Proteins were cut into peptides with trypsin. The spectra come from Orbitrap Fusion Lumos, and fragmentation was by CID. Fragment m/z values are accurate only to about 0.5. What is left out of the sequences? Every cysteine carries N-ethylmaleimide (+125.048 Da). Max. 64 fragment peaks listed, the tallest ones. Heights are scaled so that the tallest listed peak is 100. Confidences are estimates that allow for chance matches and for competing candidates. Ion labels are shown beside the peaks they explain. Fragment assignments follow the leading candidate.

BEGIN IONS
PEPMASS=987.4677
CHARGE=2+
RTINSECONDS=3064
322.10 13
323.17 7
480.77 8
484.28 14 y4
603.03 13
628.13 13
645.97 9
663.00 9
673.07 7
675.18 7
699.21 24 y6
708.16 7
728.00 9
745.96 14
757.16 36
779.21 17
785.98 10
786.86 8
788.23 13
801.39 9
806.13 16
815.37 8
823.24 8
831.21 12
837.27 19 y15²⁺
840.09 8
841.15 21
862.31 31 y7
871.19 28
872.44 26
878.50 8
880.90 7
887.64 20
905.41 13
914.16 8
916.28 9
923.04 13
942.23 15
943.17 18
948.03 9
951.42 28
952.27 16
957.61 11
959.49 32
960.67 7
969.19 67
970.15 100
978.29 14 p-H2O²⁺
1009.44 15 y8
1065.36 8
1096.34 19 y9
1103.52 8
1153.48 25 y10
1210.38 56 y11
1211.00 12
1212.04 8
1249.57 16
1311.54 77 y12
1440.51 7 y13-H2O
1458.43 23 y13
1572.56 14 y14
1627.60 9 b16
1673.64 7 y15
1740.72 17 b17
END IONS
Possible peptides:
#1 AGATTNFTGGSFYTNHLSK (prob. 0.99)
PTMs: none
Molecular formula: C87H128N24O29
Calculated mass: 1972.9279 Da
Precursor error: -3.6 ppm
Bond coverage: 13 of 18
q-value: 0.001
Order not shown by the fragments: A1-T4, T14-N15, S18-K19